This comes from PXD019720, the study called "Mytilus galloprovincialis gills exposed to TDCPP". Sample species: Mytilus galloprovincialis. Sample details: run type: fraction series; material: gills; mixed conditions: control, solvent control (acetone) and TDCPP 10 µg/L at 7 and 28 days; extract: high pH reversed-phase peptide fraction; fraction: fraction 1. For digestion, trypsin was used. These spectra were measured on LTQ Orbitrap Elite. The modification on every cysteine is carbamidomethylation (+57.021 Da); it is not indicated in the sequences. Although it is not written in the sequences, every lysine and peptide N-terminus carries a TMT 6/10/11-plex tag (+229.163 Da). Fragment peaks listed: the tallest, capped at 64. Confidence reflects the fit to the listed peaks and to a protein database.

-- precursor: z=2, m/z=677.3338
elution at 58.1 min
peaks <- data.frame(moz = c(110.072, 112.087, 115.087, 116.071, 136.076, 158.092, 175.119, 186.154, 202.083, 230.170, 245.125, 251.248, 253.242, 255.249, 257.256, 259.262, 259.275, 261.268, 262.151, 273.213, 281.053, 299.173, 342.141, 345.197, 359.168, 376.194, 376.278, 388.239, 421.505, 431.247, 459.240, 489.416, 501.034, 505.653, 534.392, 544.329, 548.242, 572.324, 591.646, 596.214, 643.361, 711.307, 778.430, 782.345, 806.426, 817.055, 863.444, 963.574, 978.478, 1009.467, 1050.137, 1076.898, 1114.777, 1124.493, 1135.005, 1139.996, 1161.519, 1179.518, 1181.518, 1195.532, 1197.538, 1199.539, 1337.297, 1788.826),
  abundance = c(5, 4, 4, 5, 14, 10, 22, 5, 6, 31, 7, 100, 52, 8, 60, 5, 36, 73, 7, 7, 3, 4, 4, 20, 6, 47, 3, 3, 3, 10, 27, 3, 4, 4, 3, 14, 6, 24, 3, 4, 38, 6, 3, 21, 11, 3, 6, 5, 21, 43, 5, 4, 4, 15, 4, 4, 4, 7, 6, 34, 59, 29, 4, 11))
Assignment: DNIAYGDNSR
Conf.: 0.99
Modified residues: only the fixed ones; Precursor error: +0.5 ppm; Share of listed intensity explained: 40%; Bond coverage: 9 of 9; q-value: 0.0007
Ion assignments: 175.119 y1 +R, 262.151 y2 +S, 376.194 y3 +N, 548.242 y5 +GD, 711.307 y6 +Y, 782.345 y7 +A, 1009.467 y9 +NI, 345.197 b1 +D, 459.240 b2 +N, 572.324 b3 +I, 643.361 b4 +A, 806.426 b5 +Y, 863.444 b6 +G, 978.478 b7 +D, 158.092 y1-NH3, 245.125 y2-NH3, 359.168 y3-NH3, 431.247 a2, 544.329 a3, 778.430 a5, 299.173 internal NIA, 112.087 R-NH3 immonium, 136.076 Y immonium, 230.170 tag ion